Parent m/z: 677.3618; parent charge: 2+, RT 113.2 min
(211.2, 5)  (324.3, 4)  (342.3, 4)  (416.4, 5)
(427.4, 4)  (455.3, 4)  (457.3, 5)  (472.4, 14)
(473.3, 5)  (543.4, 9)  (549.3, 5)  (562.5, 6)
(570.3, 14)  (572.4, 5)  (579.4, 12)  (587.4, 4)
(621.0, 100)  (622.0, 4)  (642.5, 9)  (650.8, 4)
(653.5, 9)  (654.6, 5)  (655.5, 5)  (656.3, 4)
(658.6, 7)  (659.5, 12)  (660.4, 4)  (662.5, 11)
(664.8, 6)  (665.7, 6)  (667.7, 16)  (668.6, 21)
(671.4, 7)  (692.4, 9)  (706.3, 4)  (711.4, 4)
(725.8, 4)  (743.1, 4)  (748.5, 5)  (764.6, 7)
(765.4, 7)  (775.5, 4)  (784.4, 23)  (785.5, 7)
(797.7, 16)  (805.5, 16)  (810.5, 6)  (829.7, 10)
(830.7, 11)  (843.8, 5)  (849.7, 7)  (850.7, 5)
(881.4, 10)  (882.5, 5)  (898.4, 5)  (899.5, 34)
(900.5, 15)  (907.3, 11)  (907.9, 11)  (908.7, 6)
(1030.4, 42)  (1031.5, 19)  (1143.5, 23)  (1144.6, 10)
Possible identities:
#1 LPIMDLPYTYK (99%)
Calculated mass: 1352.7050 Da; Error: +3.0 ppm; Share of listed intensity explained: 54%; Bonds covered: 6 of 10; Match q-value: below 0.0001; Precursor neutral mass: 1352.709 Da; Order not shown by the fragments: P7-K11
Marked peaks: 621.0 is y10++; 1030.4 is y8; 899.5 is y7; 784.4 is y6; 1143.5 is y9; 668.6 is p-H2O++; 1031.5 is y8 13C; 900.5 is y7 13C; 570.3 is b5; 1144.6 is y9 13C; 881.4 is y7-H2O; 653.5 is y5-H2O; 671.4 is y5; 785.5 is y6 13C; 572.4 is y9++; 211.2 is b2; 655.5 is a6; 654.6 is y5-H2O 13C; 324.3 is b3; 427.4 is a4; 455.3 is b4

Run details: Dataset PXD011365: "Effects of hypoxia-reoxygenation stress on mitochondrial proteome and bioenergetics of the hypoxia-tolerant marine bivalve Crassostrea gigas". The sample was prepared from Magallana gigas. Sample conditions: material: gill mitochondria; extract: phosphoprotein-enriched mitochondrial proteins. Digestion: trypsin. Fragmentation mode: CID. Fragments were measured at unit resolution, so match them within 0.5 m/z.